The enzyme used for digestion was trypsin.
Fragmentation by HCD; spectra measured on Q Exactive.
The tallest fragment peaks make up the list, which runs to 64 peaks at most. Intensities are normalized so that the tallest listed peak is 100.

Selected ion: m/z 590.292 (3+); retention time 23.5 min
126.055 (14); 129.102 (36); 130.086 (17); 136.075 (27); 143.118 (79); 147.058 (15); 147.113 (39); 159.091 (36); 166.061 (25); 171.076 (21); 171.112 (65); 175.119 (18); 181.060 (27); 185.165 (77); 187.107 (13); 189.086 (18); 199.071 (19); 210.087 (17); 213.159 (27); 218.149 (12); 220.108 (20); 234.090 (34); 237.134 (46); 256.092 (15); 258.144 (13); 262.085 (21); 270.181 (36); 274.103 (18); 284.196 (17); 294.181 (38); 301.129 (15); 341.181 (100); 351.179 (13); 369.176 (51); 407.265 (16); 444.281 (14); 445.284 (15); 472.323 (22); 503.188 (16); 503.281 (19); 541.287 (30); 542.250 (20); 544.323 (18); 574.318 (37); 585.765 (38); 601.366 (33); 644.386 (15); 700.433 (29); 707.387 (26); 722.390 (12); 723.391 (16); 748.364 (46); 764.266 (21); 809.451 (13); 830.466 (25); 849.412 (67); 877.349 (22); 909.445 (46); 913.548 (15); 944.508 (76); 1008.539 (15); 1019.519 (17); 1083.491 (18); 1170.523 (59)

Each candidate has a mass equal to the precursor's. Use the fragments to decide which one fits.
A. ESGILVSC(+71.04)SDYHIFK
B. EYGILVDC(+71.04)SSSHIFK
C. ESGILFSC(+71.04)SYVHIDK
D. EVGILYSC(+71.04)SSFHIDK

(A)
b and y ion matches: 11 for A, 4 for B, 2 for C and 1 for D.

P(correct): 90%
Assigned peaks:
m/z 1170.523: y9+
m/z 369.176: b4-H2O+
m/z 909.445: y7+
m/z 147.113: y1+
m/z 585.765: y9++
m/z 294.181: y2+
m/z 129.102: y1-H2O+
m/z 136.075: imm(Y)
m/z 707.387: y5+
m/z 542.250: y8++
m/z 199.071: b2-H2O+
m/z 544.323: y4+
m/z 274.103: b3+
m/z 1083.491: y8+
m/z 189.086: a2+
m/z 130.086: y1-NH3+
m/z 284.196: GIL internal
m/z 407.265: y3+
m/z 503.188: SDYH internal
m/z 256.092: b3-H2O+
m/z 258.144: SGI internal